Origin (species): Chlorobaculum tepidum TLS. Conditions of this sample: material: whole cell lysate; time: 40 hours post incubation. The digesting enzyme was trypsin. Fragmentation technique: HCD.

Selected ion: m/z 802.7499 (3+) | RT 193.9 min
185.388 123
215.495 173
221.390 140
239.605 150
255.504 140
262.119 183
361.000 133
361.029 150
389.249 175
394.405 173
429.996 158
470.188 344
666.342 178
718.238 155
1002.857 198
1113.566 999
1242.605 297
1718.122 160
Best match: GFGIELSYALLEPFIHDDTLR (tentative)
Measured neutral mass: 2405.228 Da
Peak annotations:
- b3, 262.12
- y3, 389.25
- y9, 1113.57
- y10, 1242.61